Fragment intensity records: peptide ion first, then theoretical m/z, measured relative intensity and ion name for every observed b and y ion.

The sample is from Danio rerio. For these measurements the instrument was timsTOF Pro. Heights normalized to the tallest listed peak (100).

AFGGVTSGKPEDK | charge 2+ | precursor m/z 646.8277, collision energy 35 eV
219.113 19 b2
262.140 18 y2
276.134 18 b3
333.156 31 b4
391.182 23 y3
432.224 40 b5
488.235 100 y4
533.272 15 b6
616.330 22 y5
620.304 6 b7
673.352 27 y6
677.325 15 b8
760.384 28 y7
805.420 16 b9
861.431 49 y8
960.500 14 y9
1017.521 5 y10
1031.516 4 b11
1074.543 17 y11

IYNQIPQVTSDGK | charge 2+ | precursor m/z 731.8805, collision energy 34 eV
391.198 33 b3
406.193 42 y4
507.241 38 y5
519.256 100 b4
606.309 27 y6
632.340 34 b5
734.368 38 y7
831.421 86 y8
944.505 9 y9
1072.563 20 y10

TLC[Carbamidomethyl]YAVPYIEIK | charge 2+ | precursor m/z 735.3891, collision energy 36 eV
215.139 2 b2
260.197 2 y2
375.170 15 b3
389.239 4 y3
502.324 2 y4
538.233 2 b4
609.270 2 b5
665.387 1 y5
708.339 1 b6
762.440 100 y6
805.391 1 b7
861.508 27 y7
932.545 26 y8
968.455 1 b8
1081.539 1 b9
1095.609 16 y9
1255.639 2 y10
1368.723 1 y11

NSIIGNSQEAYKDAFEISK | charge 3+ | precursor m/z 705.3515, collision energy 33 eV
315.166 73 b3
347.229 8 y3
428.250 72 b4
469.253 9 y8 2+
476.271 37 y4
485.272 41 b5
586.303 72 y10 2+
623.340 32 y5
650.825 32 y11 2+
694.377 35 y6
758.370 56 y13 2+
809.404 16 y7
815.391 50 y14 2+
843.902 100 y15 2+
900.444 59 y16 2+
937.499 33 y8
956.986 41 y17 2+
1000.502 11 y18 2+
1100.562 32 y9
1171.599 9 y10
1300.642 10 y11

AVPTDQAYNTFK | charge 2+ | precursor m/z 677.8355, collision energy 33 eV
294.181 42 y2
369.213 65 b4
395.229 39 y3
509.272 18 y4
612.299 35 b6
672.335 100 y5
683.336 37 b7
743.372 61 y6
871.431 34 y7
986.458 85 y8
1087.505 39 y9
1184.558 15 y10
1208.558 37 b11

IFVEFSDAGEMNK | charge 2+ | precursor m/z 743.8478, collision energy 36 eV
261.156 53 y2
261.160 35 b2
360.228 16 b3
392.196 30 y3
489.271 34 b4
521.239 38 y4
578.260 100 y5
636.339 88 b5
649.297 9 y6
723.371 8 b6
764.324 28 y7
838.398 16 b7
851.356 21 y8
998.425 17 y9
1127.467 30 y10
1226.536 21 y11
1226.540 9 b11

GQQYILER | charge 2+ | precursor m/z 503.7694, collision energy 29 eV
304.162 27 y2
314.146 65 b3
417.246 98 y3
477.209 35 b4
530.330 87 y4
590.293 34 b5
693.393 91 y5
703.377 9 b6
821.452 100 y6

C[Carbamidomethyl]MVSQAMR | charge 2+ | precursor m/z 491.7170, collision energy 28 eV
292.078 26 b2
306.159 9 y2
377.197 32 y3
391.147 35 b3
505.255 48 y4
592.287 100 y5
677.275 8 b6
691.356 72 y6
822.396 39 y7

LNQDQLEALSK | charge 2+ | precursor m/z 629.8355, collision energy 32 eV
228.134 50 b2
234.145 47 y2
347.229 46 y3
356.193 21 b3
418.266 9 y4
471.220 54 b4
547.309 83 y5
599.278 100 b5
660.393 50 y6
712.362 9 b6
788.451 30 y7
903.478 24 y8
912.442 20 b8
1031.537 41 y9
1112.558 34 b10
1145.580 38 y10

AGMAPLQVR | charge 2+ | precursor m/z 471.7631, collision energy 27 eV
260.106 28 b3
274.187 23 y2
331.143 14 b4
402.246 21 y3
428.196 15 b5
515.330 29 y4
541.280 4 b6
612.383 100 y5
683.420 67 y6
814.460 15 y7
871.482 13 y8

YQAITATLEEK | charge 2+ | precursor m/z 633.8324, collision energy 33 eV
276.155 15 y2
292.129 62 b2
363.166 82 b3
405.198 17 y3
476.250 3 b4
518.282 17 y4
577.298 20 b5
619.330 36 y5
648.335 12 b6
690.367 38 y6
749.383 11 b7
791.415 95 y7
904.499 48 y8
975.536 100 y9
1103.594 3 y10